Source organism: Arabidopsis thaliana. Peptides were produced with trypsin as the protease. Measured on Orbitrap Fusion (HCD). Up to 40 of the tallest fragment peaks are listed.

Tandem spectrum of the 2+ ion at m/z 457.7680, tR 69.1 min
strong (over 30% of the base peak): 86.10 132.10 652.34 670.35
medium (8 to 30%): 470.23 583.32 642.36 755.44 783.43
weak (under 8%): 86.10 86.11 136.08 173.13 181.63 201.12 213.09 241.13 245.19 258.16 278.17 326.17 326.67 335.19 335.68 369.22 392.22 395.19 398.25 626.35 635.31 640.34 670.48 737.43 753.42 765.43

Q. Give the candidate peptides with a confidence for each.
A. TRPDLSIL
Confidence: 98%
Also possible: -

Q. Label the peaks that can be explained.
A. 86.10 imm. L/I, 132.10 y1, 173.13 LS-CO internal, 201.12 LS internal, 213.09 PD internal, 241.13 b2-NH3, 245.19 y2, 258.16 b2, 326.17 PDL internal, 326.67 b6-H2O 2+, 335.68 b6 2+, 392.22 b7 2+, 470.23 b4, 583.32 b5, 642.36 a6, 652.34 b6-H2O, 670.35 b6, 755.44 a7, 765.43 b7-H2O, 783.43 b7